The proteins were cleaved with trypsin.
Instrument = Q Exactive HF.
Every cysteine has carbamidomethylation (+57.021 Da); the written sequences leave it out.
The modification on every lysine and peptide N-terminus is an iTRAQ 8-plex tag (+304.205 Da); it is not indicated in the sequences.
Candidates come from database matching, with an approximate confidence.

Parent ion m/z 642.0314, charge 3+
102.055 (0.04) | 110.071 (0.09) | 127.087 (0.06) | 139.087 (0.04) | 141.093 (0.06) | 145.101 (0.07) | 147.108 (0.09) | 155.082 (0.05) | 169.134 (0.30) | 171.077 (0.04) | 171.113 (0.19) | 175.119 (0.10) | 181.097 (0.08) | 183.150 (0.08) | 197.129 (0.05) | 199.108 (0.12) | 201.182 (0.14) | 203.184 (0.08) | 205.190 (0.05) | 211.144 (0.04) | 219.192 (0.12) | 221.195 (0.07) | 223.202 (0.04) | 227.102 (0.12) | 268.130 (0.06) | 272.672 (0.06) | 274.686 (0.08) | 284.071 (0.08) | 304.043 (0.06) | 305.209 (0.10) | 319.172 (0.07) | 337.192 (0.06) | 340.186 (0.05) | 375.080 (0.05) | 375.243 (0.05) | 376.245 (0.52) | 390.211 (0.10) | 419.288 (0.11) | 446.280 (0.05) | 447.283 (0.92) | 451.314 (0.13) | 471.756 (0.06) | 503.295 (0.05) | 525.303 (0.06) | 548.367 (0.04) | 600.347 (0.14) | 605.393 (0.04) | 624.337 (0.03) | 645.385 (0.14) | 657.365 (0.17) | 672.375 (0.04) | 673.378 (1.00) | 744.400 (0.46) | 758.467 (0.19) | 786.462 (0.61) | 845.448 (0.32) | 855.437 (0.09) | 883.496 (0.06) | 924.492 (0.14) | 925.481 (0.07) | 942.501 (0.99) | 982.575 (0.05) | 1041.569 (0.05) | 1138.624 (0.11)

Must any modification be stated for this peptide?
No, none.

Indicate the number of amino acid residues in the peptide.
It has 17 residues.

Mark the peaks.
ion	m/z
y1 +R	175.119
y3 +GS	319.172
y4 +A	390.211
y5 +L	503.295
y6 +P	600.347
y7 +G	657.365
y8 +S	744.400
y9 +T	845.448
y10 +P	942.501
y10++	471.756
y11 +V	1041.569
y12 +P	1138.624
b1 +A	376.245
b2 +A	447.283
b4 +PE	673.378
b5 +L	786.462
b7 +PV	982.575
y10-H2O	924.492
y10-NH3	925.481
a2	419.288
a4	645.385
a5	758.467
internal GP-CO	127.087
internal GP	155.082
internal PV-CO	169.134
internal PT-CO	171.113
internal PT-H2O	181.097
internal LP-CO	183.150
internal PV	197.129
internal PT	199.108
internal LP	211.144
internal PE	227.102
internal PEL	340.186
E immonium	102.055

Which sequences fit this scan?
AAPELPVPTSGPLAGSR, probability 99%

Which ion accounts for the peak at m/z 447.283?
The ion b2 accounts for m/z 447.283: the first 2 residues (AA), charge 1+.

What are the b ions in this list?
b1, b2, b4, b5 and b7.